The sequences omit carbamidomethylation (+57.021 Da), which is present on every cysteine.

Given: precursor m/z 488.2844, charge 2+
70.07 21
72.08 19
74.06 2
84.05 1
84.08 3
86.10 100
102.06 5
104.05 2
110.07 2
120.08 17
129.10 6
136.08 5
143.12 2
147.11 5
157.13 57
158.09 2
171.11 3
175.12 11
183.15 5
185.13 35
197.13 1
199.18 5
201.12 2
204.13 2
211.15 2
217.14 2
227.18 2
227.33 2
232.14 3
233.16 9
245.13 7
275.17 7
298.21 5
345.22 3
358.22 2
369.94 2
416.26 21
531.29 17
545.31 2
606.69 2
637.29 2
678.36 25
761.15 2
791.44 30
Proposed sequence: AILFDAGLR (near certain, 99%)
Modified residues: none
Chemical formula: C45H74N12O12
Precursor mass error: -0.7 ppm
Matched intensity: 73%
Cleavages seen: 6 of 8
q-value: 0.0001
From protein: Glycerol kinase (glpK, A1B5B1)
Position in protein: 16-24
Protein's organism: Paracoccus denitrificans
Peak labels:
- Imm-L/I, 86.10
- Imm-F, 120.08
- int GL-CO, 143.12
- a2, 157.13
- y1-NH3, 158.09
- int GL, 171.11
- y1, 175.12
- b2, 185.13
- int IL-CO, 199.18
- int IL, 227.18
- b3, 298.21
- y3, 345.22
- y4, 416.26
- y5, 531.29
- y6, 678.36
- y7, 791.44

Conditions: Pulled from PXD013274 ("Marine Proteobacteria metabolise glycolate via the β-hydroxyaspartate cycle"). The sample under study is from Paracoccus denitrificans PD1222. Recorded for this sample: strain: PD1222; material: cells; time: mid-exponential phase; extract: SDS lysate, tryptic peptides (SP3). Peptides were produced with trypsin as the protease. Measurements were performed with Q Exactive as the instrument.